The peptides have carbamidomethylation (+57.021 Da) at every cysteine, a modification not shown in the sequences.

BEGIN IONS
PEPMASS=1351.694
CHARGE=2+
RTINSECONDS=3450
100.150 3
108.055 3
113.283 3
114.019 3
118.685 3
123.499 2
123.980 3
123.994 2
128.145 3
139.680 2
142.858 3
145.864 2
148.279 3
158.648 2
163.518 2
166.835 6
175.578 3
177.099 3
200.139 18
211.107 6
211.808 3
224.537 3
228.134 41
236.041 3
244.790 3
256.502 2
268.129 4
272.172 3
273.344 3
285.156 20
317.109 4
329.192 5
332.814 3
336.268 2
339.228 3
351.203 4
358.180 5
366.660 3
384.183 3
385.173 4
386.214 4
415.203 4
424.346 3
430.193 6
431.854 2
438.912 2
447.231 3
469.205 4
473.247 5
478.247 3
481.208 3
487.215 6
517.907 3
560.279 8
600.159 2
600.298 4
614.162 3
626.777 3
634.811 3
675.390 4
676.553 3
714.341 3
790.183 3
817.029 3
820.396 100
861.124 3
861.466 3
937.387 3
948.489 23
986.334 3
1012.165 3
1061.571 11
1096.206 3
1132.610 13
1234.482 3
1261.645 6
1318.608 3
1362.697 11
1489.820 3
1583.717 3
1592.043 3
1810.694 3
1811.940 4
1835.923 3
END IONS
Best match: NIGIGGSDLGPLM(ox)VTEALKPYSSGGPR
Certainty: 0.99
Competing matches: none close
Modifications: oxidation on M13; Molecular formula: C117H192N32O39S; Calculated monoisotopic mass: 2701.3745 Da; Bonds covered: 14 of 26; Organism: Homo sapiens; Precursor neutral mass: 2701.373 Da; Order taken from the database: N1-I2, I4-D8, L9-V14, P20-Y21, P26-R27
Interpreted peaks: 200.139: a2, 211.107: b2-NH3, 228.134: b2, 268.129: b3-NH3, 272.172: y2, 285.156: b3, 317.109: int. GGSD, 329.192: y3, 358.180: int. PLM(ox), 386.214: y4, 415.203: int. GPLM(ox), 473.247: y5, 560.279: y6, 714.341: b8, 820.396: y8, 948.489: y9, 1061.571: y10, 1132.610: y11, 1261.645: y12, 1362.697: y13

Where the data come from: Taxon: Homo sapiens. The sample: clinical group: histologically normal; time: adult; material: B cells; extract: basic reversed-phase peptide fractionation; method: basic reversed-phase fractionation, LTQ Orbitrap Velos; fraction: 17. Fragmentation mode: HCD.